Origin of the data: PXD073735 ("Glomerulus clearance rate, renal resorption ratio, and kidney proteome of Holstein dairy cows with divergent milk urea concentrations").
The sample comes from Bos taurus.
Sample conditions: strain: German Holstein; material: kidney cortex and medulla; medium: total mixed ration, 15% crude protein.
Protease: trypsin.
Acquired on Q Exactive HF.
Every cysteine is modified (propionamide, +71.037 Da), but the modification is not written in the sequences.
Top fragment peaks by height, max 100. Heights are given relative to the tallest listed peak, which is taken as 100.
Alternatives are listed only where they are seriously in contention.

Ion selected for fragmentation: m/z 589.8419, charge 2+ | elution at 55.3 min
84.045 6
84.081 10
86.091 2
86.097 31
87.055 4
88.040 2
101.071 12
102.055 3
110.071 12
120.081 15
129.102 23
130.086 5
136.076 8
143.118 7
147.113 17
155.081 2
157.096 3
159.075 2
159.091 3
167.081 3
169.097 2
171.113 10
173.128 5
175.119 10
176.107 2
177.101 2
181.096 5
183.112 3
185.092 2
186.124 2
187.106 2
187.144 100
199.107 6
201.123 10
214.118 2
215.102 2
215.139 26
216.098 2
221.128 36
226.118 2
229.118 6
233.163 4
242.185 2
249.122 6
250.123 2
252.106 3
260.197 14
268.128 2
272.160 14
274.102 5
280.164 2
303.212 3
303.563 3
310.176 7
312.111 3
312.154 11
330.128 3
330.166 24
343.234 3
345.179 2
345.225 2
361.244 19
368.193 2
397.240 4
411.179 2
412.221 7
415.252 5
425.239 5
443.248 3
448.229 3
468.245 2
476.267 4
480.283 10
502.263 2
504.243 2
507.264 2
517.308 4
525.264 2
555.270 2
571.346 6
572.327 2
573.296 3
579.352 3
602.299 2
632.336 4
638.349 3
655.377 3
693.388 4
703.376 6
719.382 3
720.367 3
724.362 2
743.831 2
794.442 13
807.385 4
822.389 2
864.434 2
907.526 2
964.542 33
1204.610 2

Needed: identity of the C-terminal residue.
Lysine, K.

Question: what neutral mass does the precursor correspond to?
1177.669 Da, the result of (m/z minus 1.00728) times 2.

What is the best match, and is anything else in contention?
- TLGLTNVGIYK - 99%

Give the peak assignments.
[(147.113, "y1+"), (310.176, "y2+"), (480.283, "y4+"), (579.352, "y5+"), (693.388, "y6+"), (794.442, "y7+"), (907.526, "y8+"), (964.542, "y9+"), (215.139, "b2+"), (272.160, "b3+"), (129.102, "y1-H2O+"), (130.086, "y1-NH3+"), (187.144, "a2+"), (84.081, "imm K-NH3"), (86.097, "imm L/I"), (87.055, "imm N"), (136.076, "imm Y")]

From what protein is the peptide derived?
Alanine--glyoxylate aminotransferase 2, mitochondrial (AGXT2, Q17QF0), residues 204 to 214.